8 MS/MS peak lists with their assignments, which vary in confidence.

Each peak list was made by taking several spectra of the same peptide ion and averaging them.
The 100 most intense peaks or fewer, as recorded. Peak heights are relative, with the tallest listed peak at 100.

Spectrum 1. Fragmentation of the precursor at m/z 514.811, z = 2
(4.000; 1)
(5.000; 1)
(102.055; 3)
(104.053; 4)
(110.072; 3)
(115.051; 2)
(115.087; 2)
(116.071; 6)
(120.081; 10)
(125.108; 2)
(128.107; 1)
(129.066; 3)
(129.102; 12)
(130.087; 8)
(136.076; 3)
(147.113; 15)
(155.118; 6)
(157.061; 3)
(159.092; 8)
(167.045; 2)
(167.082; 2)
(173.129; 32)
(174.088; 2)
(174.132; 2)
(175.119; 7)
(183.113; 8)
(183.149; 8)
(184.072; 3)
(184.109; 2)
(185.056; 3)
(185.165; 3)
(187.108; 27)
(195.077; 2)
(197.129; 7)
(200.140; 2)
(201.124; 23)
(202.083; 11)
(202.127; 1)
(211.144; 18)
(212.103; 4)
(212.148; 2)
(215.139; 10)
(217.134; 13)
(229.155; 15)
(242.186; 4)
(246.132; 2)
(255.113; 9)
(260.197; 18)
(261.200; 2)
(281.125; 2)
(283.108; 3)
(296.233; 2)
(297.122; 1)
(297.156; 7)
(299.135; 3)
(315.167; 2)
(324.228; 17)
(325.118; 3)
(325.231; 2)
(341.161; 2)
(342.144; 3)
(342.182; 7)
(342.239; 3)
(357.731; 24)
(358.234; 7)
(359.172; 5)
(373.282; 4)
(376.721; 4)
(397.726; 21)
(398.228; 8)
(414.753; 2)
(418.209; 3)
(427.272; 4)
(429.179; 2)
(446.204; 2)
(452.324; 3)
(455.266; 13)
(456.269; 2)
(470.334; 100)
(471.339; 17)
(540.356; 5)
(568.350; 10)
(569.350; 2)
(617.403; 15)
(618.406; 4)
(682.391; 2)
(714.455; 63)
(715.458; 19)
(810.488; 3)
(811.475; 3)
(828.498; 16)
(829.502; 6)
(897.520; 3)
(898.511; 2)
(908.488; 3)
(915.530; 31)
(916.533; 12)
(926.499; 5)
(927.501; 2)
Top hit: ISNPFPLLK (99%)
Formula: C50H81N11O12
Ions assigned:
| m/z | ion |
|---|---|
| 120.081 | imm(F) |
| 129.102 | y1-H2O+ |
| 130.087 | y1-NH3+ |
| 147.113 | y1+ |
| 173.129 | a2+ |
| 174.088 | SN-CO internal |
| 174.132 | a2+ M+1 |
| 183.113 | b2-H2O+ |
| 183.149 | PL-CO internal |
| 184.072 | SN-H2O internal |
| 184.109 | NP-CO internal |
| 201.124 | b2+ |
| 202.083 | SN internal |
| 202.127 | b2+ M+1 |
| 211.144 | PL internal |
| 212.103 | NP internal |
| 212.148 | PL internal M+1 |
| 242.186 | y2-H2O+ |
| 260.197 | y2+ |
| 261.200 | y2+ M+1 |
| 281.125 | SNP-H2O internal |
| 297.156 | b3-H2O+ |
| 299.135 | SNP internal |
| 315.167 | b3+ |
| 324.228 | PLL internal |
| 325.231 | PLL internal M+1 |
| 342.182 | PFP internal |
| 357.731 | y6++ |
| 358.234 | y6++ M+1 |
| 359.172 | NPF internal |
| 373.282 | y3+ |
| 414.753 | y7++ |
| 446.204 | SNPF internal |
| 452.324 | y4-H2O+ |
| 455.266 | PFPL internal |
| 456.269 | PFPL internal M+1 |
| 470.334 | y4+ |
| 471.339 | y4+ M+1 |
| 568.350 | PFPLL internal |
| 569.350 | PFPLL internal M+1 |
| 617.403 | y5+ |
| 618.406 | y5+ M+1 |
| 714.455 | y6+ |
| 715.458 | y6+ M+1 |
| 811.475 | y7-NH3+ |
| 828.498 | y7+ |
| 829.502 | y7+ M+1 |
| 897.520 | y8-H2O+ |
| 898.511 | y8-NH3+ |
| 915.530 | y8+ |
| 916.533 | y8+ M+1 |

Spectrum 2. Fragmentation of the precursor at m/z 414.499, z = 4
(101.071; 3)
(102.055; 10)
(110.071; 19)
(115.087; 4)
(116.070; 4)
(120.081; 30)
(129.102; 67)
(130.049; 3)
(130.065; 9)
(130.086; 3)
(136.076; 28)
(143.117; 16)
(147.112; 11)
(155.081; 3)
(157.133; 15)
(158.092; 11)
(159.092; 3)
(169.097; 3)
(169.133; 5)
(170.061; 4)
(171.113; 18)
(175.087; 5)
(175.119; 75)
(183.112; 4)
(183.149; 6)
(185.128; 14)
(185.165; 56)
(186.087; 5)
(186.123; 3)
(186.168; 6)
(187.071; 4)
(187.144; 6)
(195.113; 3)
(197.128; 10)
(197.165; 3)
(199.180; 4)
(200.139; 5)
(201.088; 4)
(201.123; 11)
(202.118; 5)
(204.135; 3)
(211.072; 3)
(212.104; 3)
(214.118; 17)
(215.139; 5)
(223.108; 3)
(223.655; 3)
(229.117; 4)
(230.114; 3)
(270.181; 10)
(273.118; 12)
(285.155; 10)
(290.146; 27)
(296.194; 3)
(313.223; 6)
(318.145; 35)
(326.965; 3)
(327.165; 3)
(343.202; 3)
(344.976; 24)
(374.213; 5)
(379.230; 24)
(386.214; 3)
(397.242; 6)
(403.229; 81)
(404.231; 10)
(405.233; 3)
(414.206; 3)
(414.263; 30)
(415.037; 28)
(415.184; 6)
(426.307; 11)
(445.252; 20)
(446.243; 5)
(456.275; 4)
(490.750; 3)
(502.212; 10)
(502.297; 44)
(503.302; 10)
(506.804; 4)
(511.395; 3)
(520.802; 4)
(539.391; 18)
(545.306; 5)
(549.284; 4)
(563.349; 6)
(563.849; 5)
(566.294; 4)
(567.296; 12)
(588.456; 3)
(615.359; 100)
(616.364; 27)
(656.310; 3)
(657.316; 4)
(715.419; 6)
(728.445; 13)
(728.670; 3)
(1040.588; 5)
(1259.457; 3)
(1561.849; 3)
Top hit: KALLLKEDEIVIDR (99%)
Formula: C74H131N19O23
Ions assigned:
| m/z | ion |
|---|---|
| 102.055 | imm(E) |
| 158.092 | y1-NH3+ |
| 175.119 | y1+ |
| 183.112 | b2-NH3+ |
| 200.139 | b2+ |
| 202.118 | y3++ |
| 273.118 | y2-NH3+ |
| 290.146 | y2+ |
| 296.194 | b3-NH3+ |
| 313.223 | b3+ |
| 403.229 | y3+ |
| 404.231 | y3+ M+1 |
| 405.233 | y3+ M+2 |
| 426.307 | b4+ |
| 502.212 | KEDE internal |
| 502.297 | y4+ |
| 503.302 | y4+ M+1 |
| 511.395 | a5+ |
| 520.802 | b9++ |
| 539.391 | b5+ |
| 1040.588 | b9+ |

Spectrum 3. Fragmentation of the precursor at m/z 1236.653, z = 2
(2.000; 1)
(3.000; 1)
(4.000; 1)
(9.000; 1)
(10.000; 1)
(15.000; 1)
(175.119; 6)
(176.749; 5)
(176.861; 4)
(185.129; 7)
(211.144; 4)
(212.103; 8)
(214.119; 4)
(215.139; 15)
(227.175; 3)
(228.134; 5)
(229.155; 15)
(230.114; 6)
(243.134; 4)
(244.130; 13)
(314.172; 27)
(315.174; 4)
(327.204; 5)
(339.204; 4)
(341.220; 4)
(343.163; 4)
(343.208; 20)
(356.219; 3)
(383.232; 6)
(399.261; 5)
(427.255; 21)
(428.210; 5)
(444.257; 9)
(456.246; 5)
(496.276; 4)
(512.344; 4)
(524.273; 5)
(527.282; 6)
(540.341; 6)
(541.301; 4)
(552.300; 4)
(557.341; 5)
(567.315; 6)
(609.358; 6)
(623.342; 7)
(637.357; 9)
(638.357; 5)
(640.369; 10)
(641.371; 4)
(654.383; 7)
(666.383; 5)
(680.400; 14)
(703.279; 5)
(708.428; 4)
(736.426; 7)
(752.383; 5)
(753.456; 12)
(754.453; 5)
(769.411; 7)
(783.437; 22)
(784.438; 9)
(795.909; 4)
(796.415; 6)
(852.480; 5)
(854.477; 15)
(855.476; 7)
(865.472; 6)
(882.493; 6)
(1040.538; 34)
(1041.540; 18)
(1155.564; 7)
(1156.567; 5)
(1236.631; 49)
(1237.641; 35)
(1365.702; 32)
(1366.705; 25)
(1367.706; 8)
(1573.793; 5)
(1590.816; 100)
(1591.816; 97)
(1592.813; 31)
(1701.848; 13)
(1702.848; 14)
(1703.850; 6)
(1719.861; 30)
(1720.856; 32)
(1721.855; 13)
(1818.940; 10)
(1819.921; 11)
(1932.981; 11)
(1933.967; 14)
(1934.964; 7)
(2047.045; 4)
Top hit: IAELLNVEPQPLDGEAPELTPAR (99%)
Formula: C109H178N28O37
Ions assigned:
| m/z | ion |
|---|---|
| 175.119 | y1+ |
| 185.129 | b2+ |
| 211.144 | PL internal |
| 214.119 | NV internal |
| 215.139 | LT internal |
| 227.175 | LL internal |
| 228.134 | LN internal |
| 243.134 | EL internal |
| 314.172 | b3+ |
| 315.174 | b3+ M+1 |
| 327.204 | LNV internal |
| 339.204 | QPL internal |
| 341.220 | LLN internal |
| 343.163 | NVE internal |
| 343.208 | y3+ |
| 356.219 | ELL internal |
| 383.232 | LTPA internal |
| 399.261 | a4+ |
| 427.255 | b4+ |
| 444.257 | y4+ |
| 456.246 | LNVE internal |
| 512.344 | a5+ |
| 540.341 | b5+ |
| 557.341 | y5+ |
| 637.357 | b6-NH3+ |
| 638.357 | b6-NH3+ M+1 |
| 654.383 | b6+ |
| 736.426 | b7-NH3+ |
| 753.456 | b7+ |
| 754.453 | b7+ M+1 |
| 783.437 | y7+ |
| 784.438 | y7+ M+1 |
| 795.909 | y15++ |
| 796.415 | y15++ M+1 |
| 854.477 | y8+ |
| 855.476 | y8+ M+1 |
| 865.472 | b8-NH3+ |
| 882.493 | b8+ |
| 1040.538 | y10+ |
| 1041.540 | y10+ M+1 |
| 1155.564 | y11+ |
| 1156.567 | y11+ M+1 |
| 1365.702 | y13+ |
| 1366.705 | y13+ M+1 |
| 1367.706 | y13+ M+2 |
| 1573.793 | y15-NH3+ |
| 1590.816 | y15+ |
| 1591.816 | y15+ M+1 |
| 1592.813 | y15+ M+2 |
| 1701.848 | y16-H2O+ |
| 1702.848 | y16-H2O+ M+1 |
| 1703.850 | y16-H2O+ M+2 |
| 1719.861 | y16+ |
| 1720.856 | y16+ M+1 |
| 1721.855 | y16+ M+2 |
| 1818.940 | y17+ |
| 1819.921 | y17+ M+1 |
| 1932.981 | y18+ |
| 1933.967 | y18+ M+1 |
| 1934.964 | y18+ M+2 |

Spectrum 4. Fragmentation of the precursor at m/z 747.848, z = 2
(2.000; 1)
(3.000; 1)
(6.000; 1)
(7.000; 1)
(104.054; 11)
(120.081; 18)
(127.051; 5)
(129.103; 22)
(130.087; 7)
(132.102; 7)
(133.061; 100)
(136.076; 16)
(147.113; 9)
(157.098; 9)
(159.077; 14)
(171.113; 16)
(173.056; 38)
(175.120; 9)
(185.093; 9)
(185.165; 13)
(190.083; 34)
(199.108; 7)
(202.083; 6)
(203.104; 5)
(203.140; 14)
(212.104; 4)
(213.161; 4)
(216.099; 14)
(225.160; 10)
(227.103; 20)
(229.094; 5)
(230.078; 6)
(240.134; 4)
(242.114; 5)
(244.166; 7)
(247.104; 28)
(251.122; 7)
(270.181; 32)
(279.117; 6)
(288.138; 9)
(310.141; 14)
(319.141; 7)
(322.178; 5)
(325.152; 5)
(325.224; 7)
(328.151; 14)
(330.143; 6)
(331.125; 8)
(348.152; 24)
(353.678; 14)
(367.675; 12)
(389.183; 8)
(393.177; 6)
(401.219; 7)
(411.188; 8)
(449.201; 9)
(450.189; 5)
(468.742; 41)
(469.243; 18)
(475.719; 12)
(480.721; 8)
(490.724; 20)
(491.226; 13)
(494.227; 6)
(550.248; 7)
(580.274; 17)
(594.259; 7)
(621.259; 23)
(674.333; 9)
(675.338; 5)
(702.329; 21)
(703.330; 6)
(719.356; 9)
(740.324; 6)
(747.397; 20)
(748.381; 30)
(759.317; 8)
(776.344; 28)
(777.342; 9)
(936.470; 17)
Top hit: IGVMFGNPETTTGGN (99%)
Formula: C63H99N17O23S
Ions assigned:
| m/z | ion |
|---|---|
| 104.054 | imm(M) |
| 120.081 | imm(F) |
| 129.103 | GV-CO internal |
| 133.061 | y1+ |
| 157.098 | GV internal |
| 159.077 | TG internal |
| 171.113 | b2+ |
| 173.056 | y2-NH3+ |
| 185.093 | TT-H2O internal |
| 190.083 | y2+ |
| 199.108 | PE-CO internal |
| 203.104 | TT internal |
| 212.104 | NP internal |
| 216.099 | TGG internal |
| 227.103 | PE internal |
| 229.094 | y3-H2O+ |
| 230.078 | y3-NH3+ |
| 247.104 | y3+ |
| 251.122 | MF-CO internal |
| 270.181 | b3+ |
| 279.117 | MF internal |
| 288.138 | GVM internal |
| 310.141 | PET-H2O internal |
| 319.141 | FGN internal |
| 328.151 | PET internal |
| 330.143 | y4-H2O+ |
| 331.125 | y4-NH3+ |
| 348.152 | y4+ |
| 401.219 | b4+ |
| 449.201 | y5+ |
| 550.248 | y6+ |
| 702.329 | b7-NH3+ |
| 703.330 | b7-NH3+ M+1 |
| 719.356 | b7+ |
| 759.317 | y8-NH3+ |
| 776.344 | y8+ |
| 777.342 | y8+ M+1 |

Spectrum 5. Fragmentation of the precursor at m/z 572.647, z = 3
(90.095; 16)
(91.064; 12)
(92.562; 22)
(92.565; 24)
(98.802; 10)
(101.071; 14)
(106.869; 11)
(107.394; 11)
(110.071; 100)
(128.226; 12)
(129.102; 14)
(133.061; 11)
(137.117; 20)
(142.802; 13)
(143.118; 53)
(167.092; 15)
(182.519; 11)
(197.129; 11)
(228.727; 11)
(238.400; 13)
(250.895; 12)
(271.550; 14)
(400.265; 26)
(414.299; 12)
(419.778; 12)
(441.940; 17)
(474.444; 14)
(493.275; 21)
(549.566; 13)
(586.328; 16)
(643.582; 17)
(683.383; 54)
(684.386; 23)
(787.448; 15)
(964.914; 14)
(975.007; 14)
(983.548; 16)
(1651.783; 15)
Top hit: ILEHVCPQIPADKPR (90%)
Formula: C76H126N22O21S
Ions assigned:
| m/z | ion |
|---|---|
| 101.071 | imm(Q) |
| 110.071 | imm(H) |
| 400.265 | y3+ |
| 493.275 | b4+ |
| 586.328 | y5+ |
| 683.383 | y6+ |
| 684.386 | y6+ M+1 |

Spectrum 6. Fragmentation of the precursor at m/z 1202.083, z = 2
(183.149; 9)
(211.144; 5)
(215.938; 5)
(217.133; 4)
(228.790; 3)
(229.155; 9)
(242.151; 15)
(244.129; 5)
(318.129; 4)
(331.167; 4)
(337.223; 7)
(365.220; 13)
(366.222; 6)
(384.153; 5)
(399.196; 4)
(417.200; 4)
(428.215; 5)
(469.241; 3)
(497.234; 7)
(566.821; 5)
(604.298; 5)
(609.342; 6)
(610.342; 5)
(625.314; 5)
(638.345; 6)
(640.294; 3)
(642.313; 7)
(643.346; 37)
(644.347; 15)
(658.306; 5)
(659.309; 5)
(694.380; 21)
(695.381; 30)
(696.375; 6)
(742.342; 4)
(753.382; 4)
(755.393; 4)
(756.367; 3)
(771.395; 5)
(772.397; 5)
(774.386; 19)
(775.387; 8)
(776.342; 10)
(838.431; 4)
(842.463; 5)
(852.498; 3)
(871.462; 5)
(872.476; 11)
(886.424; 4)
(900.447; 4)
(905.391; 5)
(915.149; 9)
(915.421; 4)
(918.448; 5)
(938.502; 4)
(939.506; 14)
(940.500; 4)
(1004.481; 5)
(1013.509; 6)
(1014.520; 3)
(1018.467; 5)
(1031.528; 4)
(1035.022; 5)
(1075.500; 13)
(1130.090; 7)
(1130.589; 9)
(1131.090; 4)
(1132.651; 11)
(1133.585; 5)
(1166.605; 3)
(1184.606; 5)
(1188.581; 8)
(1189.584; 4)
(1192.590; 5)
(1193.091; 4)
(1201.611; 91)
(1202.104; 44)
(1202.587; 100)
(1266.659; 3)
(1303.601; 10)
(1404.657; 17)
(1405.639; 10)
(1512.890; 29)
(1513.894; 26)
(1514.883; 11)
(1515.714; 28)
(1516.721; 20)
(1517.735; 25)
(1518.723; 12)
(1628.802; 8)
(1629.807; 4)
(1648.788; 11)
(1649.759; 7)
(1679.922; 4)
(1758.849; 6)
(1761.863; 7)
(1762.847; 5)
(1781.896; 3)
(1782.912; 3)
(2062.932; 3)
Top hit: IQVDGELMLTDLGLEGDEQAEK (99%)
Formula: C101H167N25O40S
Ions assigned:
| m/z | ion |
|---|---|
| 242.151 | b2+ |
| 604.298 | y5+ |
| 642.313 | b6+ |
| 755.393 | b7+ |
| 776.342 | y7+ |
| 886.424 | b8+ |
| 905.391 | y8+ |
| 1018.467 | y9+ |
| 1075.500 | y10+ |
| 1188.581 | y11+ |
| 1189.584 | y11+ M+1 |
| 1303.601 | y12+ |
| 1404.657 | y13+ |
| 1405.639 | y13+ M+1 |
| 1517.735 | y14+ |
| 1518.723 | y14+ M+1 |
| 1648.788 | y15+ |
| 1761.863 | y16+ |
| 1762.847 | y16+ M+1 |
| 1781.896 | b17-H2O+ |
| 1782.912 | b17-H2O+ M+1 |
| 2062.932 | y19+ |

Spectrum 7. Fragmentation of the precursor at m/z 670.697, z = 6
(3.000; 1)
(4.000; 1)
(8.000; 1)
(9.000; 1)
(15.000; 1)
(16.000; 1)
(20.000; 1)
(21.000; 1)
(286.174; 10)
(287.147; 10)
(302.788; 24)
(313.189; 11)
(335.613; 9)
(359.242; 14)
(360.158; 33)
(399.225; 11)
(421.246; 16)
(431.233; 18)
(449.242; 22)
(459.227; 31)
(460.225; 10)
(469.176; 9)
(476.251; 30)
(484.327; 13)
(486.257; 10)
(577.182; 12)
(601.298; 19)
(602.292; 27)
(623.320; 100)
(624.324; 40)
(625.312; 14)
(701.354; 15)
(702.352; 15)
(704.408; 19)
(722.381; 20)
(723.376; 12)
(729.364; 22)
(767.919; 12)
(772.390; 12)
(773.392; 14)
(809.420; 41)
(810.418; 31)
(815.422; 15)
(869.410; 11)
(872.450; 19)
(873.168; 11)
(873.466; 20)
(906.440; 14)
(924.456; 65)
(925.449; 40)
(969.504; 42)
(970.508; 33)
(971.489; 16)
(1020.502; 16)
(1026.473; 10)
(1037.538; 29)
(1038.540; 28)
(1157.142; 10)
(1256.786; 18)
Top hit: ITAYIEDVDALAQAGADIIAIDGTDRPRPVPVETLLAR (60%)
Ions assigned:
| m/z | ion |
|---|---|
| 286.174 | b3+ |
| 359.242 | y3+ |
| 421.246 | a4+ |
| 431.233 | b4-H2O+ |
| 449.242 | b4+ |
| 1020.502 | b9+ |

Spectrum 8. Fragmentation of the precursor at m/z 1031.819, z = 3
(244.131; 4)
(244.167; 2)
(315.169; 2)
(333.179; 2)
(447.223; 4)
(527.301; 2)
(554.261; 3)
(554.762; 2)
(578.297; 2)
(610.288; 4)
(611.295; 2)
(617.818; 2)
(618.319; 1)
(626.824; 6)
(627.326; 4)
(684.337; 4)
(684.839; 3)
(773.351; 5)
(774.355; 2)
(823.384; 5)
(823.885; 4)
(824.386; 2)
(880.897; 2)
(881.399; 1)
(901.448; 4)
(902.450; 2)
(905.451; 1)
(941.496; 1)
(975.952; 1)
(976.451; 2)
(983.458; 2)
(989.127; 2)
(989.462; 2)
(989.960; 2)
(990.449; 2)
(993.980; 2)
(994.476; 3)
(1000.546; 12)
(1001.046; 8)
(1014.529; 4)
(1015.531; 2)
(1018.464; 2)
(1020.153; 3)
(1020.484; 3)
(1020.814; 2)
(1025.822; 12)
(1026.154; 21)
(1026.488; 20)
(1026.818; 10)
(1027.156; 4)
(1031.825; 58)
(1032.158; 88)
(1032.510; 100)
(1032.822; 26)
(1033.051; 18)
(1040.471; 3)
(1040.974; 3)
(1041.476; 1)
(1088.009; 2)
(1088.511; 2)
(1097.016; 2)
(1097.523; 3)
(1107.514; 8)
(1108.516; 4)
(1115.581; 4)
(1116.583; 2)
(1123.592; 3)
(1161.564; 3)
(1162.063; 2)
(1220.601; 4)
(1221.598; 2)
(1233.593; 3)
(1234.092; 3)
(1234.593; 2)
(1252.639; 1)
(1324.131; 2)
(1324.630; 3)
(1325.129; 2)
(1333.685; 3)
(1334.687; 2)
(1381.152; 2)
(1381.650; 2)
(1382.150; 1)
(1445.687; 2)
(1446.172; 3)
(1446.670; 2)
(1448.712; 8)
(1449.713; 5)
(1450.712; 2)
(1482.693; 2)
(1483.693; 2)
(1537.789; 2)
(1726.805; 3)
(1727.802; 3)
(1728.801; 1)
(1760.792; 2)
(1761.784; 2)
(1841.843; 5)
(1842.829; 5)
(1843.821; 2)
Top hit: ISGYRNDVSDLIDYDDHTLKYYNEGK (99%)
Formula: C136H201N35O48
Ions assigned:
| m/z | ion |
|---|---|
| 315.169 | y3-H2O+ |
| 333.179 | y3+ |
| 447.223 | y4+ |
| 554.261 | b10++ |
| 554.762 | b10++ M+1 |
| 610.288 | y5+ |
| 611.295 | y5+ M+1 |
| 617.818 | y10-H2O++ |
| 618.319 | y10-H2O++ M+1 |
| 626.824 | y10++ |
| 627.326 | y10++ M+1 |
| 684.337 | y11++ |
| 684.839 | y11++ M+1 |
| 773.351 | y6+ |
| 774.355 | y6+ M+1 |
| 823.384 | y13++ |
| 823.885 | y13++ M+1 |
| 824.386 | y13++ M+2 |
| 880.897 | y14++ |
| 881.399 | y14++ M+1 |
| 901.448 | y7+ |
| 902.450 | y7+ M+1 |
| 905.451 | b8+ |
| 993.980 | y16++ |
| 994.476 | y16++ M+1 |
| 1014.529 | y8+ |
| 1015.531 | y8+ M+1 |
| 1025.822 | precursor-H2O+++ |
| 1026.154 | precursor-H2O+++ M+1 |
| 1026.488 | precursor-H2O+++ M+2 |
| 1026.818 | precursor-H2O+++ M+3 |
| 1031.825 | precursor+++ |
| 1032.158 | precursor+++ M+1 |
| 1040.471 | b18++ |
| 1040.974 | b18++ M+1 |
| 1041.476 | b18++ M+2 |
| 1088.009 | b19-H2O++ |
| 1088.511 | b19-H2O++ M+1 |
| 1097.016 | b19++ |
| 1097.523 | b19++ M+1 |
| 1107.514 | b10+ |
| 1108.516 | b10+ M+1 |
| 1115.581 | y9+ |
| 1116.583 | y9+ M+1 |
| 1220.601 | b11+ |
| 1221.598 | b11+ M+1 |
| 1233.593 | b21-H2O++ |
| 1234.092 | b21-H2O++ M+1 |
| 1234.593 | b21-H2O++ M+2 |
| 1252.639 | y10+ |
| 1324.131 | b22++ |
| 1324.630 | b22++ M+1 |
| 1325.129 | b22++ M+2 |
| 1333.685 | b12+ |
| 1334.687 | b12+ M+1 |
| 1381.152 | b23++ |
| 1381.650 | b23++ M+1 |
| 1382.150 | b23++ M+2 |
| 1448.712 | b13+ |
| 1449.713 | b13+ M+1 |
| 1450.712 | b13+ M+2 |
| 1482.693 | y12+ |
| 1483.693 | y12+ M+1 |
| 1726.805 | b15+ |
| 1727.802 | b15+ M+1 |
| 1728.801 | b15+ M+2 |
| 1760.792 | y14+ |
| 1761.784 | y14+ M+1 |
| 1841.843 | b16+ |
| 1842.829 | b16+ M+1 |
| 1843.821 | b16+ M+2 |

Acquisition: The sample is from Escherichia coli. MS2 fragmentation method: HCD.